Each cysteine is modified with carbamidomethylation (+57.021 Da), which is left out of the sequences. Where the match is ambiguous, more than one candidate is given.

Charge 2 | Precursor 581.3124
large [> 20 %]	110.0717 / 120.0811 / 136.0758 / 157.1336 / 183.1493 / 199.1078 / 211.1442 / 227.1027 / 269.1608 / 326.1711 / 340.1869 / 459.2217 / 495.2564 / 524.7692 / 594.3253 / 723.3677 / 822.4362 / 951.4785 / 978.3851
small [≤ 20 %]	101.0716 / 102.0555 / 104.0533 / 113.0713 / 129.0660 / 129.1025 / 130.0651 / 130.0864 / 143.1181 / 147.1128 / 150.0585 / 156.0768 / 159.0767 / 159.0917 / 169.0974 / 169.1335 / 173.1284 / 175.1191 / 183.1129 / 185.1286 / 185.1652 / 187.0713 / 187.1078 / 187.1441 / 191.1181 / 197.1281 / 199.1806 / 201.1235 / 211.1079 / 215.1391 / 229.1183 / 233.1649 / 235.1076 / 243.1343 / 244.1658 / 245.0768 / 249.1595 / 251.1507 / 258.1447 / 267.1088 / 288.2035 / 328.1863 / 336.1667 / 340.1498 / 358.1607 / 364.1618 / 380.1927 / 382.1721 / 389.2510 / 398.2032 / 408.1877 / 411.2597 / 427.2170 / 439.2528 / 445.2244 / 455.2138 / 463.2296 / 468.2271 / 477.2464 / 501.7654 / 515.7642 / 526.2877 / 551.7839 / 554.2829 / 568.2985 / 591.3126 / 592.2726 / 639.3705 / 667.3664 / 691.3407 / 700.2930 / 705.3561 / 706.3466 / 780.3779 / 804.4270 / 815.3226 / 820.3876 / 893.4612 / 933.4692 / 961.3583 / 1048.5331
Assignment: LPEVEVPQ[Deamidated]HL (firm, 99%)
Theoretical neutral mass: 1160.6077 Da
Intensity explained: 71%
Measured neutral mass: 1160.610 Da
Order not shown by the fragments: none
Identified fragments: {"269.1608": "y2", "398.2032": "y3", "495.2564": "y4", "594.3253": "y5", "723.3677": "y6", "822.4362": "y7", "951.4785": "y8", "1048.5331": "y9", "524.7692": "y9++", "211.1442": "b2", "340.1869": "b3", "439.2528": "b4", "568.2985": "b5", "667.3664": "b6", "893.4612": "b8", "515.7642": "b9++", "251.1507": "y2-H2O", "380.1927": "y3-H2O", "477.2464": "y4-H2O", "705.3561": "y6-H2O", "706.3466": "y6-NH3", "804.4270": "y7-H2O", "933.4692": "y8-H2O", "183.1493": "a2", "411.2597": "a4", "639.3705": "a6", "169.1335": "internal VP-CO", "197.1281": "internal VP", "199.1078": "internal PE-CO", "201.1235": "internal EV-CO", "211.1079": "internal EV-H2O", "227.1027": "internal PE", "229.1183": "internal EV", "267.1088": "internal Q[Deamidated]H", "326.1711": "internal PEV", "328.1863": "internal VEV", "340.1498": "internal EVE-H2O", "358.1607": "internal EVE", "364.1618": "internal PQ[Deamidated]H", "455.2138": "internal PEVE", "463.2296": "internal VPQ[Deamidated]H", "554.2829": "internal PEVEV", "102.0555": "imm(E)", "110.0717": "imm(H)"}

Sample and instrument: The material is from Homo sapiens. Sample conditions: material: saliva; clinical group: healthy; fraction: 4. Fragmentation type: HCD.